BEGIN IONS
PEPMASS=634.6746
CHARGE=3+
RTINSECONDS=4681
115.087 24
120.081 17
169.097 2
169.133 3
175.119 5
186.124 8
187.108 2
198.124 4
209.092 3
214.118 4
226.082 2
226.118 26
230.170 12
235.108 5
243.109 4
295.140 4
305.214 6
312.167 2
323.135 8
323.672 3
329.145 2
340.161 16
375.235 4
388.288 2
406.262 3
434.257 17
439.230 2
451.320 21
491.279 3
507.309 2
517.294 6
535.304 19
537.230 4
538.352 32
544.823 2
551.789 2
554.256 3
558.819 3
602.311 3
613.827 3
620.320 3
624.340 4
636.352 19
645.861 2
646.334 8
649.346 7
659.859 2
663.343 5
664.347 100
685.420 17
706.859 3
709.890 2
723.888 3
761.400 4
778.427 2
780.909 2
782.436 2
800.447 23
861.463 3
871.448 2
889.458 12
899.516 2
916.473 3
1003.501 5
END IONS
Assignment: [+304.2071]-ETEPQNVDFSK[+304.2071]
Certainty: confident, 99%
Modified residues: a TMTpro tag on the N-terminus and a TMTpro tag on K11
Molecular formula: C71[13C]14H134N16[15N]4O28
Monoisotopic mass: 1901.0028 Da
Matched intensity: 74%
Bond coverage: 10 of 10
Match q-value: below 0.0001
Species: Homo sapiens
Observed mass: 1901.002 Da
Identified fragments: 120.081 is immonium F, 186.124 is internal NV-28, 198.124 is internal PQ-28, 214.118 is internal NV, 226.118 is internal PQ, 235.108 is internal FS, 243.109 is internal QN, 305.214 is whole tag, 329.145 is internal NVD, 340.161 is internal PQN, 406.262 is a1, 434.257 is b1, 439.230 is internal PQNV, 451.320 is y1, 507.309 is a2, 517.294 is b2-18, 535.304 is b2, 538.352 is y2, 554.256 is internal PQNVD, 636.352 is a3, 646.334 is b3-18, 664.347 is b3, 685.420 is y3, 761.400 is b4, 782.436 is y4-18, 800.447 is y4, 861.463 is a5, 871.448 is b5-18, 889.458 is b5, 899.516 is y5, 1003.501 is b6

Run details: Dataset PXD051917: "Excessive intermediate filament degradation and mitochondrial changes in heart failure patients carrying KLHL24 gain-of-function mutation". Organism(s): Homo sapiens. Peptides were produced with trypsin as the protease. Spectra were acquired by HCD fragmentation; the instrument was Orbitrap Exploris 480.